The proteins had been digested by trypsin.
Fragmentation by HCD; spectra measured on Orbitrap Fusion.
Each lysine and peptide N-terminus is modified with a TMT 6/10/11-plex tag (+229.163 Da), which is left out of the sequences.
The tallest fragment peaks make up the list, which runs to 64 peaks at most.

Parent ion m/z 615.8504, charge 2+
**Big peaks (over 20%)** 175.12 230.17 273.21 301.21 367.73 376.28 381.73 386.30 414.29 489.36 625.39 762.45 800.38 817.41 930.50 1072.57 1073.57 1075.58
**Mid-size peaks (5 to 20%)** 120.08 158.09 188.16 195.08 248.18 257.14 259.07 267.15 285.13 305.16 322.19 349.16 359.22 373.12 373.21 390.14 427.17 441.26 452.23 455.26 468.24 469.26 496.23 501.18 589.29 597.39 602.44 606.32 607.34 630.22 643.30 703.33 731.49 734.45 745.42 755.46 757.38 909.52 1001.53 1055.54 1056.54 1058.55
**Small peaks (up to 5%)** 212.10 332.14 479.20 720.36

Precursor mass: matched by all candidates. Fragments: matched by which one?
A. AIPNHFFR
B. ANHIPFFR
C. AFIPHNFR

A = AIPNHFFR. Matched b and y ions by option: 14 for A, 9 for B and 6 for C.

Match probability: 99%
Identified fragments: 120.08 = imm F, 158.09 = y1-NH3, 175.12 = y1, 212.10 = int. PN, 230.17 = cleaved tag, 257.14 = int. HF-CO, 273.21 = a1, 285.13 = int. HF, 301.21 = b1, 305.16 = y2-NH3, 322.19 = y2, 349.16 = int. PNH, 373.21 = b5-NH3++, 381.73 = b5++, 386.30 = a2, 414.29 = b2, 452.23 = y3-NH3, 455.26 = b6++, 469.26 = y3, 496.23 = int. PNHF, 589.29 = y4-NH3, 597.39 = a4, 606.32 = y4, 607.34 = parent-NH3++, 625.39 = b4, 643.30 = int. PNHFF, 703.33 = y5-NH3, 720.36 = y5, 734.45 = a5, 745.42 = b5-NH3, 762.45 = b5, 800.38 = y6-NH3, 817.41 = y6, 909.52 = b6, 930.50 = y7